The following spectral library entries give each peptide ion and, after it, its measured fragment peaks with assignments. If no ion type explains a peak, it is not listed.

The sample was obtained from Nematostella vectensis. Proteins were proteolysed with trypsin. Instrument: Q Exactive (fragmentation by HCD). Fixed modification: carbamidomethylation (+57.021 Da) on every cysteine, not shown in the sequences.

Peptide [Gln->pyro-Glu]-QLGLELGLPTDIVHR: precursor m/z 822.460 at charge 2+
143.118 9 int. LG-CO
171.113 10 int. LG
175.119 26 y1
197.128 4 a2
243.134 11 int. LE
300.156 15 int. GLE
312.179 4 y2
367.234 42 a4
395.228 37 b4
411.248 8 y3
524.268 43 b5
524.334 8 y4
637.356 11 b6
694.377 11 b7
837.457 100 y7
950.550 6 y8
1007.561 48 y9
1120.647 17 y10
Est. probability: 99%

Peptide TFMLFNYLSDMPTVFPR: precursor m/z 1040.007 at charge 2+
175.118 29 y1
221.128 49 a2
249.123 100 b2
272.172 46 y2
298.176 9 int. PTV
380.164 58 b3
419.241 64 y3
493.246 9 b4
716.413 67 y6
847.451 73 y7
917.418 13 b7
962.470 29 y8
1049.504 75 y9
1162.592 78 y10
1325.645 37 y11
1439.693 56 y12
1586.770 33 y13
1587.763 39 y13 iso1
1699.852 13 y14
Est. probability: 99%

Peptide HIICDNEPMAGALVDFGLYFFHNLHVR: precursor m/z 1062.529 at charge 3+
223.155 100 a2
251.150 86 b2
346.224 37 b3-H2O
364.234 28 b3
591.254 27 b10(2+)
616.821 21 y9(2+)
617.321 21 y9(2+) iso1
619.768 33 b11(2+)
638.372 29 y5
655.286 35 b12(2+)
775.420 71 y6
882.369 60 b7
922.495 48 y7
1069.569 61 y8
1152.592 31 y20(2+)
1153.097 57 y20(2+) iso1
1208.601 12 y21-NH3(2+)
1232.628 55 y9
1309.559 29 b12
1331.638 11 b23(2+)
1402.732 30 y11
1403.724 30 y11 iso1
1411.662 29 y24(2+)
1422.640 19 b13
1468.193 45 y25(2+)
1549.796 34 y12
1636.755 24 b15
1664.847 46 y13
Est. probability: 90%

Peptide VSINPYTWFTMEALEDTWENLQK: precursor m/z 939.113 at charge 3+
201.123 12 int. SI
228.134 37 int. IN
242.150 12 int. LQ
243.134 11 int. LE
257.160 12 y2-H2O
258.144 37 y2-NH3
261.090 24 int. ME
275.171 42 y2
282.180 34 b3-H2O
288.135 11 int. TW
315.167 13 int. SIN
362.173 11 int. PYT
388.255 25 y3
414.234 39 b4
502.300 54 y4
631.345 69 y5
674.351 12 b6
775.398 16 b7
817.424 77 y6
918.466 67 y7
943.464 36 b8-H2O
1033.491 98 y8
1108.557 12 b9
1144.529 26 y9-H2O
1162.535 100 y9
1191.578 28 b10-H2O
1275.615 54 y10
1346.669 14 y11
1475.711 10 y12
Est. probability: 99%